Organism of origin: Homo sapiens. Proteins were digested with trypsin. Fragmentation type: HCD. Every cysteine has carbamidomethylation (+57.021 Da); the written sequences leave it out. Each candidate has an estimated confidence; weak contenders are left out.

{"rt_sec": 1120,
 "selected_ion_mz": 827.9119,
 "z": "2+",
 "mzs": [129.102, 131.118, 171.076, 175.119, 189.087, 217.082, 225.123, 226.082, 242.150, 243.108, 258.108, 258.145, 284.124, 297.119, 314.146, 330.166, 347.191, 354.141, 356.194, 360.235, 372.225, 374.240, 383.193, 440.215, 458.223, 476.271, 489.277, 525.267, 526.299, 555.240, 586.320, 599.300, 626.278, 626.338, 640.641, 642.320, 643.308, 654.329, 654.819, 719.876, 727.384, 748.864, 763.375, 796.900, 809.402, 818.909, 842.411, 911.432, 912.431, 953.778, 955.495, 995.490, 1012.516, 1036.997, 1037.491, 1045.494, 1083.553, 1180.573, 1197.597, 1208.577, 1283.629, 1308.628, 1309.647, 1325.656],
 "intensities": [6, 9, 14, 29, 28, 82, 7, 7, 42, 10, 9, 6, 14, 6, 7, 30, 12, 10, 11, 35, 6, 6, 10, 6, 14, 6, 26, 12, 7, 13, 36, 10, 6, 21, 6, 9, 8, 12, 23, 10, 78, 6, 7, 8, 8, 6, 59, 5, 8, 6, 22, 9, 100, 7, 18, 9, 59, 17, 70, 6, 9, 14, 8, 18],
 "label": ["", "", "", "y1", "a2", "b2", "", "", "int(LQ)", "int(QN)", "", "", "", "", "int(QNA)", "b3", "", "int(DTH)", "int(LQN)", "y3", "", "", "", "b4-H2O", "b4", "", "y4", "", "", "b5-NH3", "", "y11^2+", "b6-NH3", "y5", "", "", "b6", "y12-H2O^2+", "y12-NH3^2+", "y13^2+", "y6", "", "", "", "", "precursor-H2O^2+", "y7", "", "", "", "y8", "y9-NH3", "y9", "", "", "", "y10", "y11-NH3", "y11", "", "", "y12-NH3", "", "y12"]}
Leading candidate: SELQNAGIDTHEGKR
P(correct): 99%
Modifications: none
Formula: C67H111N23O26
Theoretical neutral mass: 1653.8071 Da
Intensity explained: 75%
Cleavages seen: 12 of 14
Taxon: Homo sapiens